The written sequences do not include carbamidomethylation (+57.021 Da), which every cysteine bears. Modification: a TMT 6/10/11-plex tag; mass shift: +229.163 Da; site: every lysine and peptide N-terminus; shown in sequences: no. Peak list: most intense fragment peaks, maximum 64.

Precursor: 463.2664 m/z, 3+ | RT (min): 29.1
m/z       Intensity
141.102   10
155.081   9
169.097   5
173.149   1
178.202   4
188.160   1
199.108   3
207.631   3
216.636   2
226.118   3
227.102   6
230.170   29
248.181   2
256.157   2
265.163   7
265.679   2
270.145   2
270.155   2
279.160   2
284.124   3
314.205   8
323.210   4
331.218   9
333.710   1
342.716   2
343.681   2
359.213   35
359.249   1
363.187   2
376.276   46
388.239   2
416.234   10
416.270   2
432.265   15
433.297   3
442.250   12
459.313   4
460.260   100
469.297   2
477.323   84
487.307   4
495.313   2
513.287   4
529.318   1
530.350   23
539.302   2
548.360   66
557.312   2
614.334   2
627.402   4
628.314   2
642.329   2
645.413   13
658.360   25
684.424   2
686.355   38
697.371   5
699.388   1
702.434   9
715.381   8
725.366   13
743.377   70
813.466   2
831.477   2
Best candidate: ETPEGPATK, 99%
Modified residues: only the fixed ones; Theoretical neutral mass: 1386.7760 Da; Backbone bonds with an ion: 8 of 8; Protein: Mitochondrial antiviral-signaling protein (Mavs, Q8VCF0); Position in protein: 363-371; Protein's organism: Mus musculus; Stretches of unproven order: none
Annotation:
m/z 376.276: y1
m/z 477.323: y2
m/z 548.360: y3
m/z 645.413: y4
m/z 323.210: y4²⁺
m/z 702.434: y5
m/z 831.477: y6
m/z 359.213: b1
m/z 460.260: b2
m/z 557.312: b3
m/z 686.355: b4
m/z 743.377: b5
m/z 359.249: y1-NH3
m/z 459.313: y2-H2O
m/z 530.350: y3-H2O
m/z 265.679: y3-H2O²⁺
m/z 627.402: y4-H2O
m/z 314.205: y4-H2O²⁺
m/z 684.424: y5-H2O
m/z 342.716: y5-H2O²⁺
m/z 813.466: y6-H2O
m/z 442.250: b2-H2O
m/z 539.302: b3-H2O
m/z 725.366: b5-H2O
m/z 331.218: a1
m/z 432.265: a2
m/z 529.318: a3
m/z 658.360: a4
m/z 715.381: a5
m/z 141.102: int PA-CO
m/z 155.081: int GP
m/z 169.097: int PA
m/z 199.108: int TP
m/z 226.118: int GPA
m/z 227.102: int PE
m/z 270.145: int PAT
m/z 284.124: int PEG
m/z 230.170: tag ion

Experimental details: Source species: Mus musculus. Recorded for this sample: run type: fraction series; material: liver; genotype: Hlcs floxed; time: 24 h fasted; tmt mix: eGFP-injected control and iCre-injected Hlcs liver knockout; fraction: 22. Enzyme used for proteolysis: trypsin. The instrument in this experiment was Orbitrap Fusion Lumos; ions were fragmented by HCD.